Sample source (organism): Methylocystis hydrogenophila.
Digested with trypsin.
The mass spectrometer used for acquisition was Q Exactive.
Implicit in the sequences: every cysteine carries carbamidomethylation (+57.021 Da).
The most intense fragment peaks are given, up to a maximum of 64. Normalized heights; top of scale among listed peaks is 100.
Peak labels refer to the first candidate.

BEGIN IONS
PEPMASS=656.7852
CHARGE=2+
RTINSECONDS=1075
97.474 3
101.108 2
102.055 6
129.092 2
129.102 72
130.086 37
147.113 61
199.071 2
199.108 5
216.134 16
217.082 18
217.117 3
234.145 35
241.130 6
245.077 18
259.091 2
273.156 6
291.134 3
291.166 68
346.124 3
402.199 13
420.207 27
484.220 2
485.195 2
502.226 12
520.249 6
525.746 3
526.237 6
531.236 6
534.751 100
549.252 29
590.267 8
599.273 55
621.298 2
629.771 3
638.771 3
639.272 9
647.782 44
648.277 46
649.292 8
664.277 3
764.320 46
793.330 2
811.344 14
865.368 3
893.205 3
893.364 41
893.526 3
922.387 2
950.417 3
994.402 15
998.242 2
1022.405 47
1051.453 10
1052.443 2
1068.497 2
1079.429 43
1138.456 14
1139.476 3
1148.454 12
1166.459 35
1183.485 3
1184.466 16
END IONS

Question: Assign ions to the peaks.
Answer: {"147.113": "y1+", "234.145": "y2+", "291.166": "y3+", "420.207": "y4+", "549.252": "y5+", "664.277": "y6+", "811.344": "y7+", "1068.497": "y9+", "534.751": "y9++", "599.273": "y10++", "245.077": "b2+", "346.124": "b3+", "502.226": "b4+", "649.292": "b5+", "764.320": "b6+", "893.364": "b7+", "1022.405": "b8+", "1079.429": "b9+", "1166.459": "b10+", "129.102": "y1-H2O+", "130.086": "y1-NH3+", "216.134": "y2-H2O+", "217.117": "y2-NH3+", "273.156": "y3-H2O+", "402.199": "y4-H2O+", "531.236": "y5-H2O+", "793.330": "y7-H2O+", "950.417": "y8-NH3+", "525.746": "y9-H2O++", "526.237": "y9-NH3++", "590.267": "y10-H2O++", "485.195": "b4-NH3+", "1148.454": "b10-H2O+", "217.082": "a2+", "621.298": "a5+", "865.368": "a7+", "647.782": "precursor-H2O++", "648.277": "precursor-NH3++", "259.091": "internal EE", "520.249": "internal TRFD", "101.108": "immonium K", "102.055": "immonium E"}

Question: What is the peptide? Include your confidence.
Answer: DETRFDEEGSK
Posterior probability: 0.99
Other possibilities: none

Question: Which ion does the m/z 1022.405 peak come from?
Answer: The peak at m/z 1022.405 is the ion b8+, which here means the first 8 residues (DETRFDEE), charge 1+.

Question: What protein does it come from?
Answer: Uncharacterized protein (F7D13_10645, A0ABX6EIQ6, Methylocystis rosea), residues 139 to 149 (other genes whose proteins hold it: 1).

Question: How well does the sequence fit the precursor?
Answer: The calculated value is m/z 656.7862, and the resulting error is -1.6 ppm.